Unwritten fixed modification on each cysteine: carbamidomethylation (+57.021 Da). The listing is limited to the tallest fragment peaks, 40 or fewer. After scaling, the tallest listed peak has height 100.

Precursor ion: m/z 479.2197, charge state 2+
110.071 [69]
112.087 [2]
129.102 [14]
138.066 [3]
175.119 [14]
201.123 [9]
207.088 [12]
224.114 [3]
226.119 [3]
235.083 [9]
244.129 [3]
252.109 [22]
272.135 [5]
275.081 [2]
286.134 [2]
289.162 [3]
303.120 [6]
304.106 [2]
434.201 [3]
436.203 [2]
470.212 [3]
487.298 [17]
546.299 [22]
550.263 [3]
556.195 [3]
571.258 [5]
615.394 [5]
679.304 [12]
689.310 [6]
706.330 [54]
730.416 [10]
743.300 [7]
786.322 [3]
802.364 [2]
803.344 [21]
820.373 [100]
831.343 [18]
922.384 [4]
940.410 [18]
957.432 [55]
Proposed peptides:
  HNCGSINR (99%)
Mods: only the fixed ones
Formula: C36H60N16O13S
Precursor mass error: +0.2 ppm
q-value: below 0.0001
Order not shown by the fragments: none
Annotated peaks: y7 at 820.373, H immonium at 110.071, parent at 957.432, y6 at 706.330, b2 at 252.109, y5 at 546.299, y7-NH3 at 803.344, y1 at 175.119, int(SI) at 201.123, b4²⁺ at 235.083, y2-NH3 at 272.135, a2 at 224.114, parent-H2O²⁺ at 470.212, y2 at 289.162, b5 at 556.195, int(NC) at 275.081, R-NH3 immonium at 112.087, y7-H2O at 802.364

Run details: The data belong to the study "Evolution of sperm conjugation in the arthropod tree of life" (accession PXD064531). Conditions of this sample: organism: Cuerna striata; material: spermatostyles (pooled from several males); extract: SDS-PAGE gel slice, in-gel tryptic digest; fraction: gel slice 2. The sample was digested using trypsin. Which instrument? Orbitrap Fusion Lumos.